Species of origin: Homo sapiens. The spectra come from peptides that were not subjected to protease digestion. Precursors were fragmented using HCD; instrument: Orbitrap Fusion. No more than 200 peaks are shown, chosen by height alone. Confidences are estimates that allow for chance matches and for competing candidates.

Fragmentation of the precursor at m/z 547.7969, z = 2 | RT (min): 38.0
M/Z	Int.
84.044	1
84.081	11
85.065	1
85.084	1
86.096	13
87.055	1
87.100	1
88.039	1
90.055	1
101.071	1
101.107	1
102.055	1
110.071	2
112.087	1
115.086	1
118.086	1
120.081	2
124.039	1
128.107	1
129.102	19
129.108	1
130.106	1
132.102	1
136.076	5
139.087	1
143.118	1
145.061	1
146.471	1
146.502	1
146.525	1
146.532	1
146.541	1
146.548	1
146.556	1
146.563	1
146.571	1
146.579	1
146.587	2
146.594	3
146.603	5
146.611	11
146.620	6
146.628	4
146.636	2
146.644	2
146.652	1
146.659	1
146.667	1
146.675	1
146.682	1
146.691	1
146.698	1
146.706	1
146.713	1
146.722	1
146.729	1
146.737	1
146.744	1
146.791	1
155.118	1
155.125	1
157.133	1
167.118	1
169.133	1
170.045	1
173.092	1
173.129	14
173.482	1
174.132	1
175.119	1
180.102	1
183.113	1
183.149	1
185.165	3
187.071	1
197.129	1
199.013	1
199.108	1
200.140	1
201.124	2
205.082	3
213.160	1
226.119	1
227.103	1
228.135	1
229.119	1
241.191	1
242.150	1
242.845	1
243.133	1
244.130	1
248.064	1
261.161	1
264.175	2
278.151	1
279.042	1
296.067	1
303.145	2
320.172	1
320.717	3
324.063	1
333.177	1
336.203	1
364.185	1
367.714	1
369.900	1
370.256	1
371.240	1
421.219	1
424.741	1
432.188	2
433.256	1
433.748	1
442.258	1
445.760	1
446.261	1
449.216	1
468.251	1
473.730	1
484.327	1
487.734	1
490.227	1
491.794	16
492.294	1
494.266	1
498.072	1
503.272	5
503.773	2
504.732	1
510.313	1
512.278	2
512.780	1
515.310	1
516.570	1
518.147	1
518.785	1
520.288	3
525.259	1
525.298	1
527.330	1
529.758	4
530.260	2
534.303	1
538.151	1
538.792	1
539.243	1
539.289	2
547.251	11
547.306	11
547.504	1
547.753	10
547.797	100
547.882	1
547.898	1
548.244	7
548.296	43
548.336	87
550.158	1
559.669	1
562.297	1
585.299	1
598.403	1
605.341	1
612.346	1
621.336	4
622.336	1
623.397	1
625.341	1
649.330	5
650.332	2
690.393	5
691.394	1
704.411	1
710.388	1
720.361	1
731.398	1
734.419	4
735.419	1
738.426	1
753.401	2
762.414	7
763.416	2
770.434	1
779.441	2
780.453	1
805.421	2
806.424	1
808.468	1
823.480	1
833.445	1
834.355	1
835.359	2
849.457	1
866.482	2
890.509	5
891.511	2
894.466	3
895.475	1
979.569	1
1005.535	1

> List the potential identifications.
SLYREIKDA
Estimated confidence: confident, 99%

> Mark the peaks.
84.044  E-H2O immonium
84.081  K-NH3 immonium
85.084  K-NH3 immonium M+1
86.096  L/I immonium
87.100  L/I immonium M+1
88.039  D immonium
90.055  y1
101.107  K immonium
102.055  E immonium
112.087  R-NH3 immonium
136.076  Y immonium
173.129  a2
174.132  a2 M+1
183.113  b2-H2O
187.071  y2-H2O
201.124  b2
205.082  y2
333.177  y3
364.185  b3
433.256  internal LYR
445.760  b7(2+)
446.261  y4
449.216  internal YRE
492.294  a4
494.266  b8-H2O(2+)
503.272  b8(2+)
503.773  b8(2+) M+1
520.288  b4
527.330  internal REIK
538.792  prec-H2O(2+)
547.797  prec(2+)
562.297  internal LYRE
621.336  a5
622.336  a5 M+1
649.330  b5
650.332  b5 M+1
731.398  y6
734.419  a6
735.419  a6 M+1
762.414  b6
763.416  b6 M+1
890.509  b7
891.511  b7 M+1
894.466  y7
895.475  y7 M+1
1005.535  b8